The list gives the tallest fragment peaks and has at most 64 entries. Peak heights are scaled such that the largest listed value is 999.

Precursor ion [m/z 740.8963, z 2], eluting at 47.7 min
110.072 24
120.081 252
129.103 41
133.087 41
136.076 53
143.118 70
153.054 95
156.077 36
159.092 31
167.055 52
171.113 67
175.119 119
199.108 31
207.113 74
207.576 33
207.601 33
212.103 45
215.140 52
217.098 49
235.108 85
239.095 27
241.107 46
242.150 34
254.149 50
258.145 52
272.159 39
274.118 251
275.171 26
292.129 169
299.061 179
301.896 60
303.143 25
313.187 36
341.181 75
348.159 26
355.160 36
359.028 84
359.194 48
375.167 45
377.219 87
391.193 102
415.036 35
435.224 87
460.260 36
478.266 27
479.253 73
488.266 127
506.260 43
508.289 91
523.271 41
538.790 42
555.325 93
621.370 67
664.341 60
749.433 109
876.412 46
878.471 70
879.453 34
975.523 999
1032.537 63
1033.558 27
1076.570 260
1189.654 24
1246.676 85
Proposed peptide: FSGLTPEQLGYIR
Conf.: 99%
Other candidates: -
PTMs: none
Chemical formula: C68H105N17O20
Theoretical neutral mass: 1479.7722 Da
Error: +4.0 ppm
Matched intensity: 65%
Order not shown by the fragments: F1-S2, G10-I12
Assigned peaks: [(120.08, "imm F"), (136.08, "imm Y"), (143.12, "internal GL-CO"), (171.11, "internal GL"), (175.12, "y1"), (199.11, "internal TP"), (207.11, "a2"), (215.14, "internal LT"), (217.10, "b2-H2O"), (235.11, "b2"), (242.15, "internal QL"), (254.15, "internal GLT-H2O"), (258.15, "internal SGL"), (272.16, "internal GLT"), (274.12, "b3-H2O"), (292.13, "b3"), (355.16, "internal PEQ"), (359.19, "internal SGLT"), (478.27, "a5"), (488.27, "y8++"), (506.26, "b5"), (508.29, "y4"), (538.79, "y9++"), (621.37, "y5"), (749.43, "y6"), (878.47, "y7"), (975.52, "y8"), (1076.57, "y9"), (1189.65, "y10"), (1246.68, "y11")]

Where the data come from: The protein sample was treated with trypsin for digestion. How were the spectra acquired? On Q Exactive, using HCD.